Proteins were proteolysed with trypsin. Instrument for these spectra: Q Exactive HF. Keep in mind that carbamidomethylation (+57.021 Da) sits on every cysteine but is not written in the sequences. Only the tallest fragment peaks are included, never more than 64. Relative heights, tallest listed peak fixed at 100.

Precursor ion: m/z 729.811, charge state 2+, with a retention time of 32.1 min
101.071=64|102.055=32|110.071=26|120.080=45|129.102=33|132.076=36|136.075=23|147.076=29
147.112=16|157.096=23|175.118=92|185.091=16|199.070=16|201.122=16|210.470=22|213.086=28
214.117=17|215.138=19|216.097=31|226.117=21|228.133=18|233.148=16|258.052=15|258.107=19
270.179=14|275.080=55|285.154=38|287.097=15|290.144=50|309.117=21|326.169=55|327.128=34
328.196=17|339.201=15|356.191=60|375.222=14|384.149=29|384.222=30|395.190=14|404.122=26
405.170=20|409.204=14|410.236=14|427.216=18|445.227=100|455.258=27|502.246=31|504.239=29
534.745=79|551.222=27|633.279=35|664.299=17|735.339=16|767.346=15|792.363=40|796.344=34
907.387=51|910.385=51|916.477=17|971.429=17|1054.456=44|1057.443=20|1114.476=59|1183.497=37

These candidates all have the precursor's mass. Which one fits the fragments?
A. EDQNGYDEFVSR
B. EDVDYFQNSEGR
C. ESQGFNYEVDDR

Best fit: C
Match counts for b and y ions: 1 for A, 1 for B and 9 for C.

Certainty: confident
Interpreted peaks:
175.12  y1
290.14  y2
405.17  y3
504.24  y4
633.28  y5
796.34  y6
910.39  y7
1057.44  y8
1114.48  y9
199.07  b2-H2O
327.13  b3-H2O
384.15  b4-H2O
102.06  a1
101.07  imm Q
120.08  imm F
136.08  imm Y